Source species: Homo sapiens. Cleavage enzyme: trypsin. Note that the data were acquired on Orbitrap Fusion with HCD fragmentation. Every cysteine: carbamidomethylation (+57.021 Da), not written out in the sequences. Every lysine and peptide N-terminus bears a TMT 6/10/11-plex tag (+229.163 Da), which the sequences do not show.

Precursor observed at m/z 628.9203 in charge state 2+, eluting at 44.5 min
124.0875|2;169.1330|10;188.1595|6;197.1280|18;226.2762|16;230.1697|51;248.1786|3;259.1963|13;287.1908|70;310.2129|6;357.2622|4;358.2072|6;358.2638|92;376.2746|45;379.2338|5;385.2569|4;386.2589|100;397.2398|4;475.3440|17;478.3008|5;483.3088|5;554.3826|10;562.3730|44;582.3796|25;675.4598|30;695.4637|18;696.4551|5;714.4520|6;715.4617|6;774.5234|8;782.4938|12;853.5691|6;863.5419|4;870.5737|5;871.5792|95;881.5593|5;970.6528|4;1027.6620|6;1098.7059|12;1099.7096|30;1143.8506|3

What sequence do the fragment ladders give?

The precursor at m/z 628.9203, charge 2+, has a neutral mass of 1255.826 Da.

y ions read from the C-terminal end; the starting point is water plus a proton (19.018):
y1 376.2746: +357.2568 = K(+229.16)
y2 475.3440: +99.0694 = V
y3 562.3730: +87.0290 = S
y4 675.4598: +113.0868 = L/I
y5 774.5234: +99.0636 = V
y6 871.5792: +97.0558 = P
y7 970.6528: +99.0736 = V
From the final y ion to the full peptide (MH+): 286.18 = G with the terminal +229.16

The b-ion series, read from the N-terminus, with a start of 1.007 (one proton):
b1 287.1908: +286.1835 = G with the terminal +229.16
b2 386.2589: +99.0681 = V
b3 483.3088: +97.0499 = P
b4 582.3796: +99.0708 = V
b5 695.4637: +113.0841 = L/I
b6 782.4938: +87.0301 = S
b7 881.5593: +99.0655 = V
Subtract the last b ion from the whole peptide (MH+, less water): 357.26 = K(+229.16)

The sequence assigned to this spectrum is GVPVISVK, and its computed mass is 1255.827 Da. Telling L from I takes more than these masses.

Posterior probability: 0.99
Labelled peaks:
169.1330,int(VP-CO)
197.1280,int(VP)
230.1697,whole tag
259.1963,a1
287.1908,b1
310.2129,int(PVI)
358.2638,a2
376.2746,y1
386.2589,b2
475.3440,y2
483.3088,b3
554.3826,a4
562.3730,y3
582.3796,b4
675.4598,y4
695.4637,b5
774.5234,y5
782.4938,b6
853.5691,y6-H2O
863.5419,b7-H2O
871.5792,y6
881.5593,b7
970.6528,y7